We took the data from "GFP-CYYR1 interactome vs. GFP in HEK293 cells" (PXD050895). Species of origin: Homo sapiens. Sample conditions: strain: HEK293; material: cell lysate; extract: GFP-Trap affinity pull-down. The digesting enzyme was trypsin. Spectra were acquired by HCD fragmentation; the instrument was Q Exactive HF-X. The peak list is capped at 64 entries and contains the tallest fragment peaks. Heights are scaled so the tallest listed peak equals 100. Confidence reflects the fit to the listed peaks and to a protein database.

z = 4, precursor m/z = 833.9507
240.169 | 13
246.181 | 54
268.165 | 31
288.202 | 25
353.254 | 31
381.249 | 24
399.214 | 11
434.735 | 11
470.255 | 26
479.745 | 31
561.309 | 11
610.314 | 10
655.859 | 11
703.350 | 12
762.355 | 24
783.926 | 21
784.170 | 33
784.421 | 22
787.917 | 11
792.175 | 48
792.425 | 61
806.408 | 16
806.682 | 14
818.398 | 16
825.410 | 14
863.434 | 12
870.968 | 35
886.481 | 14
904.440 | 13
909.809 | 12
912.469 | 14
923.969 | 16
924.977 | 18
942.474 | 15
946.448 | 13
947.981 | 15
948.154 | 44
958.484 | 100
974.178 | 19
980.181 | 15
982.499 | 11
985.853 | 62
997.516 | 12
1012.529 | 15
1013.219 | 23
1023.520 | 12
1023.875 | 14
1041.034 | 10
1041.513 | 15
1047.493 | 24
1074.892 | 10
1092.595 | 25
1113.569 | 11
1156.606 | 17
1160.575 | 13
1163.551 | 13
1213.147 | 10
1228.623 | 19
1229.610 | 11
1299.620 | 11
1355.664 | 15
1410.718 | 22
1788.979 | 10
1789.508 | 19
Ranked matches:
1. SLPPPSPAHLAALSVAVIELAKEHGITDDDLR - probable, 90%
PTMs: none
Bond coverage: 11 of 31
Organism: Homo sapiens
Assigned peaks:
* 288.202 = y2+
* 904.440 = y8+
* 1041.513 = y9+
* 806.408 = y14++
* 912.469 = y16++
* 947.981 = y17++
* 997.516 = y18++
* 1041.034 = y19++
* 886.481 = y25+++
* 980.181 = y28+++
* 1012.529 = y29+++
* 561.309 = b6-H2O+